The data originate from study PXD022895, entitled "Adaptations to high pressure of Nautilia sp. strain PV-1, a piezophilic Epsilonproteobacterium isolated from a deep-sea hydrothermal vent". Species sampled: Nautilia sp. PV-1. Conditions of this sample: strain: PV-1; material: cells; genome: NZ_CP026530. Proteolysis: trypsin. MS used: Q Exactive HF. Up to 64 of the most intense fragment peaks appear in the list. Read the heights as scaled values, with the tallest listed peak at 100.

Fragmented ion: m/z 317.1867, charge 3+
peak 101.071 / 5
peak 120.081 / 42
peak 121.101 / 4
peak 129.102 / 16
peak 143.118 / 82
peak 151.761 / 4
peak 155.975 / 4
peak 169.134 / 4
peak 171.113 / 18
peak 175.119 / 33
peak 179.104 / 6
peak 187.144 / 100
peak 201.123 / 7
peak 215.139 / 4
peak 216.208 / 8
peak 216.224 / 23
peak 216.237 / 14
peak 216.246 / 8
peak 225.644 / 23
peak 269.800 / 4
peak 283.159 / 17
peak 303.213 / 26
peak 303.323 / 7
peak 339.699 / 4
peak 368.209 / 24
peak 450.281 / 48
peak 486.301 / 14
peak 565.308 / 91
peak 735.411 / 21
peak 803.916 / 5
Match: TIGLDFKR (prob. 99%)
PTMs: none | Chemical formula: C43H72N12O12 | Precursor error: -1.0 ppm | Backbone bonds with an ion: 6 of 7 | Protein match: ATPase associated with various cellular activities, AAA_3 (NAMH_0439, B9L899) | Residues: 65-72 | Residues whose order the peaks leave open: T1-I2
Peak identities:
187.14  a2
565.31  y4
143.12  internal IG-CO
450.28  y3
120.08  immonium F
175.12  y1
303.21  y2
368.21  y6++
225.64  y3++
735.41  y6
171.11  internal IG
283.16  y4++
339.70  y5++
215.14  b2